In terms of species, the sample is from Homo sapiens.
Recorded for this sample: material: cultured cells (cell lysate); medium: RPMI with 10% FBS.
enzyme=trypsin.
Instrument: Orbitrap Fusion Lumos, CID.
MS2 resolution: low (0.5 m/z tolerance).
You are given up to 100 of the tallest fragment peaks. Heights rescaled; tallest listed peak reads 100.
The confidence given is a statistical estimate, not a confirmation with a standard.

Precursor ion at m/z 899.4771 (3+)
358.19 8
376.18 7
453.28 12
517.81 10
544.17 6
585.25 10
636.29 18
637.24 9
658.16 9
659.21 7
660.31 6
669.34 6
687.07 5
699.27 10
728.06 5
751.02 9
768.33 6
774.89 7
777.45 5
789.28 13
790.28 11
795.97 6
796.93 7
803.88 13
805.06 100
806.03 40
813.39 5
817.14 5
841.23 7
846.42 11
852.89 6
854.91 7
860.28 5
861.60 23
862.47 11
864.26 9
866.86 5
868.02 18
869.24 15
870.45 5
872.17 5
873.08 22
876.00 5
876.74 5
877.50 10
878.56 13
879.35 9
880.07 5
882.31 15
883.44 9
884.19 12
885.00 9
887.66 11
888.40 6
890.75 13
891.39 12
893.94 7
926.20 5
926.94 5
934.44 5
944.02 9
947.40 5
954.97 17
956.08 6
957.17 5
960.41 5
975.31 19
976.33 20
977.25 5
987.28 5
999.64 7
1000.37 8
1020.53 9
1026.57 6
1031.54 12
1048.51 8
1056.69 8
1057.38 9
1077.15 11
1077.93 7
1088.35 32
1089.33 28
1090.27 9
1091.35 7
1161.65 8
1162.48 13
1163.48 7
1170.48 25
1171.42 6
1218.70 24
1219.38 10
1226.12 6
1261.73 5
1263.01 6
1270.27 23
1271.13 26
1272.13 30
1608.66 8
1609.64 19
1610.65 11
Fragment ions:
m/z 376.18: y1
m/z 636.29: y3
m/z 453.28: y5^2+
m/z 517.81: y6^2+
m/z 728.06: y10^2+
m/z 1608.66: y12
m/z 805.06: y12^2+
m/z 861.60: y13^2+
m/z 954.97: y14^2+
m/z 1020.53: y15^2+
m/z 1077.15: y16^2+
m/z 1170.48: y17^2+
m/z 544.17: b2
m/z 658.16: b3
m/z 789.28: b4
m/z 975.31: b5
m/z 1088.35: b6
m/z 888.40: y5-NH3
m/z 944.02: b14-H2O^2+
m/z 637.24: y3 M+1
Peptide: [+229.1629]-QWNMWIPGFGSEEIRPYK[+229.1629] (secure, 99%)
Molecular formula: C121[13C]8H188N28[15N]2O31S | Calculated mass: 2695.3987 Da | Mass error: +4.0 ppm | Intensity explained: 30% | Cleavages seen: 11 of 17 | Protein's organism: Homo sapiens | Observed mass: 2695.409 Da